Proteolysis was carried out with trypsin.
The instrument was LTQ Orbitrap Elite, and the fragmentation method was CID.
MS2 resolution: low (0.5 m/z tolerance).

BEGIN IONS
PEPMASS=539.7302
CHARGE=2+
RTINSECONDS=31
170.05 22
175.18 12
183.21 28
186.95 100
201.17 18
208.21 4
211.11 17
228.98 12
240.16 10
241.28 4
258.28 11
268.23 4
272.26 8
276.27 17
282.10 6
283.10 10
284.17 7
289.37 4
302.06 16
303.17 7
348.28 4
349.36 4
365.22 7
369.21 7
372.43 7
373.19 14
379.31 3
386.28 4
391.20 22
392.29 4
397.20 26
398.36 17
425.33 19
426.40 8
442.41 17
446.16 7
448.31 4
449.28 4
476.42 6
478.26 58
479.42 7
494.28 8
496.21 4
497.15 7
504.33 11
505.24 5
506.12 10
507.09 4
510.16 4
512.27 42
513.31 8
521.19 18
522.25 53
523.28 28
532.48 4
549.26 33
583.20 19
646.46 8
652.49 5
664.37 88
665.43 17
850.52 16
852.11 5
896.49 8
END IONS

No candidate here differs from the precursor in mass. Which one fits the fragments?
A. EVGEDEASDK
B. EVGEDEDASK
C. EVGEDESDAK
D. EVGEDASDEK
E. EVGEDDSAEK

Pick D, EVGEDASDEK. b and y ion matches: 7 for A, 6 for B, 6 for C, 9 for D and 7 for E.

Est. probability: 99%
Peak identities:
201.17	a2
211.11	b2-H2O
258.28	a3 or y2-H2O
268.23	b3-H2O
276.27	y2
373.19	y3-H2O
391.20	y3
392.29	y3 13C
397.20	b4-H2O
478.26	y4
479.42	y4 13C
512.27	b5-H2O
513.31	b5-H2O 13C
549.26	y5
583.20	b6-H2O
664.37	y6
665.43	y6 13C
850.52	y8